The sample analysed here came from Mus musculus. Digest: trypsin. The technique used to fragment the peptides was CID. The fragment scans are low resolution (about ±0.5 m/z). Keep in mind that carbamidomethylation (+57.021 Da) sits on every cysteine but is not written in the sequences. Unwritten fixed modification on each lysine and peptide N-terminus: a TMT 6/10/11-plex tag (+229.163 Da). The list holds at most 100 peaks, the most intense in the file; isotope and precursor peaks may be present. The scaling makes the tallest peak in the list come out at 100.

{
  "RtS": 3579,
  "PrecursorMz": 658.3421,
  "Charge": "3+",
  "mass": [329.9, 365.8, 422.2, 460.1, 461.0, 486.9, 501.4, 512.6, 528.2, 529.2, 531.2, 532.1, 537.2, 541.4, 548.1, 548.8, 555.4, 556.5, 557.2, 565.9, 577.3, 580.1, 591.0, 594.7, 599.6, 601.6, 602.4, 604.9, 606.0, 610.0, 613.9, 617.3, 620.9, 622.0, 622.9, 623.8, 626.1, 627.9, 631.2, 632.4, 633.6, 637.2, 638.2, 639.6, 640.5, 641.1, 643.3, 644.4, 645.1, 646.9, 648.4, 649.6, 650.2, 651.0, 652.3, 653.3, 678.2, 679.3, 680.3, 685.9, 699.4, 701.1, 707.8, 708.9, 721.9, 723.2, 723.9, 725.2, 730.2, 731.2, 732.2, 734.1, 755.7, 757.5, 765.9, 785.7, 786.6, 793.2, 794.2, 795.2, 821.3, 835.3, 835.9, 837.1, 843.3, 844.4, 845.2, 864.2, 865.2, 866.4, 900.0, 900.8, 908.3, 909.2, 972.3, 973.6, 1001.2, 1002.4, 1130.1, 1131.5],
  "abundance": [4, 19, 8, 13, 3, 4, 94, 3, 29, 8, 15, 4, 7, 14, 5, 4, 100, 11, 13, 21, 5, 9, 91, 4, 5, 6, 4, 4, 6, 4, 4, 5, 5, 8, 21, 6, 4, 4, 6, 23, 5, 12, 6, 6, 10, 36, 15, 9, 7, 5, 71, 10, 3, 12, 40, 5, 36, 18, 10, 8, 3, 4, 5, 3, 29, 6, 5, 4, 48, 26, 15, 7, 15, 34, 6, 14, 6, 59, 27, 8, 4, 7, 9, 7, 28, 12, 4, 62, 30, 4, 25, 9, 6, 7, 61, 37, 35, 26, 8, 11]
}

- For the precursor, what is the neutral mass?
  It comes to 1972.004 Da, via (m/z − 1.00728) × 3.

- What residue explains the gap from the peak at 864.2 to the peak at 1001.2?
  The spacing comes out at 137.0. That corresponds to histidine (H), residue mass 137.1.

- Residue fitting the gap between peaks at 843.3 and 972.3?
  Taking the difference yields 129.0, in agreement with glutamate (E), residue mass 129.0.

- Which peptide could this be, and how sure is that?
  AAGVMAIEHADFAGVER - 99%

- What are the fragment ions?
  555.4 (b9^2+), 501.4 (y9^2+), 591.0 (b10^2+), 648.4 (b11^2+), 864.2 (y8), 972.3 (b8), 793.2 (y7), 730.2 (b6), 652.3 (precursor-H2O^3+), 678.2 (y6), 641.1 (b5-H2O), 1001.2 (y9), 757.5 (b13^2+), 865.2 (y8 13C), 721.9 (b12^2+), 528.2 (b4), 843.3 (b7), 794.2 (y7 13C), 1002.4 (y9 13C), 731.2 (b6 13C), 900.0 (b16^2+), 679.3 (y6 13C), 531.2 (y5), 785.7 (b14^2+), 460.1 (y4), 844.4 (b7 13C), 529.2 (b4 13C), 835.3 (b15^2+), 723.2 (y13^2+), 532.1 (y5 13C), 461.0 (y4 13C)

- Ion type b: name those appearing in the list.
  b4, b6, b7, b8, b9, b10, b11, b12, b13, b14, b15 and b16.

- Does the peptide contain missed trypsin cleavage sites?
  Zero.

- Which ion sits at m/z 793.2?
  It is y7 at m/z 793.2: the last 7 residues (DFAGVER), charge 1+.